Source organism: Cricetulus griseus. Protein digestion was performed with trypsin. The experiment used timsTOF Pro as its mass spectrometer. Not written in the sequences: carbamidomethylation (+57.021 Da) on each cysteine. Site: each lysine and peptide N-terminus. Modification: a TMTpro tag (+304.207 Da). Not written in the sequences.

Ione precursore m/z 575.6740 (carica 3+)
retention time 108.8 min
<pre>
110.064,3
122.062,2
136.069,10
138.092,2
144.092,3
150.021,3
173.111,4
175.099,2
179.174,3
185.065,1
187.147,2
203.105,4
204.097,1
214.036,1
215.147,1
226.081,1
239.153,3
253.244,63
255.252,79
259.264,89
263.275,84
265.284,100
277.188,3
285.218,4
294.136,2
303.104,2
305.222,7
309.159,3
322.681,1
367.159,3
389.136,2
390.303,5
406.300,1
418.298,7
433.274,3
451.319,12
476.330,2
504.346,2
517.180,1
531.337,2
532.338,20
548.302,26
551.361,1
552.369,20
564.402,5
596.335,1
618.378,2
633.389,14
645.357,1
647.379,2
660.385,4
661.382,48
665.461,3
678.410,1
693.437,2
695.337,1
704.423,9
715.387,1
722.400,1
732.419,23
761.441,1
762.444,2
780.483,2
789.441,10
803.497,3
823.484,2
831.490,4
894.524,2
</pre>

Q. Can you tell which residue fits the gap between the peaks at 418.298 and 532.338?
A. Gap: 114.040 | Match: asparagine (N) | Residue mass: 114.043

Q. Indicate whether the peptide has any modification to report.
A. No.

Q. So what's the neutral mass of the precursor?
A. The value is 1724.000 Da, the product of (m/z − 1.00728) and 3.

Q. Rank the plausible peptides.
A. INEAVNDLTK - 99%

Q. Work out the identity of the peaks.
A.
ion	m/z
b3	661.38
b4	732.42
b2	532.34
y2	552.37
a3	633.39
y1	451.32
a4	704.42
b1	418.30
a1	390.30
b5	831.49
a5	803.50
y3	665.46
y5	894.52
a2	504.35
y4	780.48
y9-H2O++	645.36
b4-NH3	715.39

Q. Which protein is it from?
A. Tetratricopeptide repeat domain 13 (Ttc13, A0A061IDV8), residues 218 to 227; it is shared, with other genes numbering 1.

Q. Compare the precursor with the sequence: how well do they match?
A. Expected m/z 575.6728; deviation +2.1 ppm.